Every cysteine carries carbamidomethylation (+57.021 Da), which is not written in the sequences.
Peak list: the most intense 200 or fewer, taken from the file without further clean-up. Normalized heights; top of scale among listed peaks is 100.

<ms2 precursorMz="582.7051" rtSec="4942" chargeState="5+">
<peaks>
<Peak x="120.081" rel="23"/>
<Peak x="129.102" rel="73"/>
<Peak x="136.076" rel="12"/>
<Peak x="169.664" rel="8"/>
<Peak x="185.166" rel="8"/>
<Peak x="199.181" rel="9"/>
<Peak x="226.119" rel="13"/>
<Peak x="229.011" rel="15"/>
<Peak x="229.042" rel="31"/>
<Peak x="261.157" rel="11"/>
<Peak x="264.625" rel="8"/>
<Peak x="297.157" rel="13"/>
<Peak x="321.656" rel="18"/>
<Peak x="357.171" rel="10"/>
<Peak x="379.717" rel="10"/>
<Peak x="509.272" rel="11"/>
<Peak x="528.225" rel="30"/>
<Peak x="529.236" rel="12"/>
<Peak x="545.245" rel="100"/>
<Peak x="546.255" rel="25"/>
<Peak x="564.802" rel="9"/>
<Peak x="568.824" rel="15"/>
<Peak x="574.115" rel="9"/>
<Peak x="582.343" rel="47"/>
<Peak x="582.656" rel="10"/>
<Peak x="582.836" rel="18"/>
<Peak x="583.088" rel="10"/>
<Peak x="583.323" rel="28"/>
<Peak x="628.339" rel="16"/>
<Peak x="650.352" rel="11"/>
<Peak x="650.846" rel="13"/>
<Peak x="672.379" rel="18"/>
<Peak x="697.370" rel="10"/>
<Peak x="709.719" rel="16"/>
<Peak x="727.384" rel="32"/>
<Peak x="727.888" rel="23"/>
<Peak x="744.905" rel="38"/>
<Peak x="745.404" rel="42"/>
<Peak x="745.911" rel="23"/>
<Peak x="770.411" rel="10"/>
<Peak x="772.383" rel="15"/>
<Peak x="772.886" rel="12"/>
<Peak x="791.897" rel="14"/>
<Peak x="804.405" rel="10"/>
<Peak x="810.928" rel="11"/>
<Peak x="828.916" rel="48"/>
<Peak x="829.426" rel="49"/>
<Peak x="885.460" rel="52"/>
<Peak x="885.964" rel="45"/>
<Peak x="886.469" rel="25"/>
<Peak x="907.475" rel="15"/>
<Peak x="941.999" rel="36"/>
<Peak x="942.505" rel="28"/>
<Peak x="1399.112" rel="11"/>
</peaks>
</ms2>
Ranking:
1. KACANPAAGSVILLENLRFHVEEEGKG, probability 90%
PTMs: only the fixed ones
Monoisotopic mass: 2908.4865 Da
Share of listed intensity explained: 41%
Cleavages seen: 9 of 26
Source protein: Phosphoglycerate kinase 1 (PGK1, P00558)
Protein's organism: Homo sapiens
Stretches of unproven order: K1-N5, A8-V11, E15-N16, L17-E24, G25-G27
Peaks accounted for:
261.157 y3
650.846 y11²⁺
772.383 y13²⁺
828.916 y14²⁺
885.460 y15²⁺
941.999 y16²⁺
628.339 y16³⁺
545.245 b5
321.656 b6²⁺
357.171 b7²⁺
528.225 b5-NH3
297.157 int PAAG
120.081 F immonium
772.886 y13²⁺ 13C
885.964 y15²⁺ 13C
886.469 y15²⁺ 13C2
942.505 y16²⁺ 13C

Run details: Species sampled: Homo sapiens. Conditions of this sample: material: frontal cortex; clinical group: Alzheimer's disease. Protease used: Lys-N. Peptides were fragmented with HCD and the spectra were recorded on Orbitrap Eclipse.